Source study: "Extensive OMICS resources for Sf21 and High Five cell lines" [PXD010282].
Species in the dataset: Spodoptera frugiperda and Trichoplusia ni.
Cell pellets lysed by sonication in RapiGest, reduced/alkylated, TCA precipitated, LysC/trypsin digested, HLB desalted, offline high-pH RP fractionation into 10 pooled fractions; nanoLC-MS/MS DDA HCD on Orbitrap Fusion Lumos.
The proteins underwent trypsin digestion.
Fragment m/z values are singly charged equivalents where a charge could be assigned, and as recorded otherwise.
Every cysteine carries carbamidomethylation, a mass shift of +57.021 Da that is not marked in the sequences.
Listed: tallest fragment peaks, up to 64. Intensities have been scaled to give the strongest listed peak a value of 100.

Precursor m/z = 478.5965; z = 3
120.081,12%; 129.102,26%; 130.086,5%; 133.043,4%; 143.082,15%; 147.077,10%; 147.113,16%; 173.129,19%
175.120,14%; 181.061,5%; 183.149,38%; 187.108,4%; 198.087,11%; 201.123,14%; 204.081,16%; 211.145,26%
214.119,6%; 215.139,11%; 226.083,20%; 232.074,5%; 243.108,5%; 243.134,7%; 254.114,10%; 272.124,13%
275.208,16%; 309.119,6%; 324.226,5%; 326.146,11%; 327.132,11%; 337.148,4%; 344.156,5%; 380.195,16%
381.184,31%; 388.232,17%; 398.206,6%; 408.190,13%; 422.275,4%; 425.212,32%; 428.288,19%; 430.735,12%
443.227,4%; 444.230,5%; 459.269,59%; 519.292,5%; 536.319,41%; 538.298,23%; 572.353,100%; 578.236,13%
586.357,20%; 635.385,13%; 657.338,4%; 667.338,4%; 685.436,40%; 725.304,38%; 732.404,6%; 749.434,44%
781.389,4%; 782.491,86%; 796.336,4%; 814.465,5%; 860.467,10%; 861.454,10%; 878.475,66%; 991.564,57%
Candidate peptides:
1) QNTVIENVNFKK, 99%
Modified residues: none
Mass error: +0.2 ppm
Cleavages seen: 10 of 11
Peak assignments: y1 (147.11); y2 (275.21); y3 (422.28); y4 (536.32); y5 (635.39); y6 (749.43); y7 (878.48); y8 (991.56); b2 (243.11); b3 (344.16); b4 (443.23); y1-H2O (129.10); y1-NH3 (130.09); y4-NH3 (519.29); y6-NH3 (732.40); y7-H2O (860.47); y7-NH3 (861.45); y7-H2O²⁺ (430.74); b2-NH3 (226.08); b3-H2O (326.15); b3-NH3 (327.13); b4-H2O (425.21); b5-H2O (538.30); b6-H2O (667.34); b7-H2O (781.39); Imm-F (120.08)